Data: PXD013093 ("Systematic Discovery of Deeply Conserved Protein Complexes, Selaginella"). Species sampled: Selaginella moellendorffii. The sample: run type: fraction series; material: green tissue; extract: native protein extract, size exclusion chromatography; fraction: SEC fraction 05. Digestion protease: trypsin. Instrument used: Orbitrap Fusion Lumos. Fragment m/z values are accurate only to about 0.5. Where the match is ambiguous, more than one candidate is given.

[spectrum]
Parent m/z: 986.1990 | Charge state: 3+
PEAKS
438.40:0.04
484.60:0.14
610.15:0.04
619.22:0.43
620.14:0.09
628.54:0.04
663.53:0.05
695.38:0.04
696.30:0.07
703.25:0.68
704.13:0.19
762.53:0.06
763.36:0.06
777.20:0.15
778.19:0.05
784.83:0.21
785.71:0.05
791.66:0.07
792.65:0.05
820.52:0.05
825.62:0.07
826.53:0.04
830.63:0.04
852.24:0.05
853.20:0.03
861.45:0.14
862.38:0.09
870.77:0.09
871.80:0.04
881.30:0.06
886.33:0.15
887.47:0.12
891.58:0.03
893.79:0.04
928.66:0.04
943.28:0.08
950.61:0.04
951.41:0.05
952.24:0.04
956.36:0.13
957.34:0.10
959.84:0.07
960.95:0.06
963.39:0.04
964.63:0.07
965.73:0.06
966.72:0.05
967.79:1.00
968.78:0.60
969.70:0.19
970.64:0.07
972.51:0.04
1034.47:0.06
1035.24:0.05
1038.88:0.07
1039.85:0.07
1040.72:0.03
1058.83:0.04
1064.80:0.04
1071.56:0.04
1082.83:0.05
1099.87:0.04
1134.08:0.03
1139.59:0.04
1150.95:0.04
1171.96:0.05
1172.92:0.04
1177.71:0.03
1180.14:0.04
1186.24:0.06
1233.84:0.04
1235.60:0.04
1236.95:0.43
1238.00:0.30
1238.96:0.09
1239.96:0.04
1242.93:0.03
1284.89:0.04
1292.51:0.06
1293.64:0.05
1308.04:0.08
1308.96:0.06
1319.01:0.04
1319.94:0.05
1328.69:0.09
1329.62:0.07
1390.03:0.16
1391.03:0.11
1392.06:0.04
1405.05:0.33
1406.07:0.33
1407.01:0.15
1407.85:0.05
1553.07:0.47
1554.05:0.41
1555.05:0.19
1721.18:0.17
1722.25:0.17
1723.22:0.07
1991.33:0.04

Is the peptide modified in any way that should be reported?
None.

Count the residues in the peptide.
Its length is 28 residues.

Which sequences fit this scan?
1. FDIISDAKPALFAYPAPTAPPSVNVNIK, 0.99

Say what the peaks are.
y9²⁺ 484.60
y12²⁺ 619.22
a6 663.53
y14²⁺ 703.25
b7 762.53
b14²⁺ 777.20
y15²⁺ 784.83
b15²⁺ 825.62
b16²⁺ or y25³⁺ 861.45
y8 870.77
y8 isotope 871.80
y17²⁺ 893.79
y9 967.79
y9 isotope 968.78
y20²⁺ 1034.47
y10 1038.88
b10 1058.83
y22²⁺ 1134.08
b11 1171.96
b11 isotope 1172.92
y12 1236.95
y12 isotope 1238.00
b24²⁺ 1242.93
b25²⁺ 1292.51
y13 1308.04
y13 isotope 1308.96
b12 1319.01
b13 1390.03
b13 isotope 1391.03
y14 1405.05
b14 1553.07
b14 isotope 1554.05
b16 1721.18
b16 isotope 1722.25

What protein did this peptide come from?
26S proteasome non-ATPase regulatory subunit 1 homolog (SELMODRAFT_167705, D8R3L8), residues 798 to 825; the same sequence is also encoded elsewhere (other genes: 1).